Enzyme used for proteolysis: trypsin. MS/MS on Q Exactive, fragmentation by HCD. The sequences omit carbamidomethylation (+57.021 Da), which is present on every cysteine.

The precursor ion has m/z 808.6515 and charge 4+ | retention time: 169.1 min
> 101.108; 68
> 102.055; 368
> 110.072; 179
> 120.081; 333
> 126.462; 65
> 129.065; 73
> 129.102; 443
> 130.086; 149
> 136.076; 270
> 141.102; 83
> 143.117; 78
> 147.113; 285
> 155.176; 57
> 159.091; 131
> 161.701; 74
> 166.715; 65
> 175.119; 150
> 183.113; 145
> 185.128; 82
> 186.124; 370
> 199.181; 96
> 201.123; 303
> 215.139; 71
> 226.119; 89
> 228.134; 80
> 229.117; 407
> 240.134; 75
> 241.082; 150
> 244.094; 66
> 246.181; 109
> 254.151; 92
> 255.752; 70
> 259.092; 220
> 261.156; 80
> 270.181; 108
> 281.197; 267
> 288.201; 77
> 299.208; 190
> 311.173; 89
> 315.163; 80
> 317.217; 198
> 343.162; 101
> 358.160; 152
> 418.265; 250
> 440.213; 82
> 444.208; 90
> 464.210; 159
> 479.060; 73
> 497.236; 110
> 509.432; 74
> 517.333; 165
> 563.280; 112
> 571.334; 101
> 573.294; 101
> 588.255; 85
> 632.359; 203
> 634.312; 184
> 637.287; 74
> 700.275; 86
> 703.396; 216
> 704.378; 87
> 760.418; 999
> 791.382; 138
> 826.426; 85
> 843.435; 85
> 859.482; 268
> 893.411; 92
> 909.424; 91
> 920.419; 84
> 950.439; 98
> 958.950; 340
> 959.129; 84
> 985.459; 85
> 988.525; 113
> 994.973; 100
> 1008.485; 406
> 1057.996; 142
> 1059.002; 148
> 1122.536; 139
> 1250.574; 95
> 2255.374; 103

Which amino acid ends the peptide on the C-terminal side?
Residue: lysine (K).

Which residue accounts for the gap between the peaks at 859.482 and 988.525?
Subtraction gives 129.043, which matches the residue mass of glutamate (E) (129.043).

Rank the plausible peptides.
#1 GKIPATEEGDIFGHEFMGVVEEVGADVTAVK (99%)

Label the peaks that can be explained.
147.113 -> y1, 246.181 -> y2, 317.217 -> y3, 418.265 -> y4, 517.333 -> y5, 632.359 -> y6, 703.396 -> y7, 760.418 -> y8, 859.482 -> y9, 988.525 -> y10, 186.124 -> b2, 299.208 -> b3, 826.426 -> b8, 791.382 -> b15(2+), 958.950 -> b18(2+), 1008.485 -> b19(2+), 1057.996 -> b20(2+), 1122.536 -> b21(2+), 129.102 -> y1-18, 130.086 -> y1-17, 201.123 -> y4-17(2+), 281.197 -> b3-18, 141.102 -> b3-18(2+), 950.439 -> b18-17(2+), 129.065 -> GA internal, 228.134 -> VGA internal, 229.117 -> DI internal, 241.082 -> EE-18 internal, 244.094 -> GAD internal, 259.092 -> EE internal, 343.162 -> VGAD internal, 358.160 -> VEE internal, 101.108 -> immonium K, 102.055 -> immonium E, 110.072 -> immonium H, 120.081 -> immonium F

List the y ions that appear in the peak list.
y1, y2, y3, y4, y5, y6, y7, y8, y9 and y10.

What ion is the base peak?
Identity of m/z 760.418: y8 - the last 8 residues (GADVTAVK), charge 1+.

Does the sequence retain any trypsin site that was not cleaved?
1 (after K2).

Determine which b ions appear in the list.
b2, b3, b8, b15, b18, b19, b20 and b21.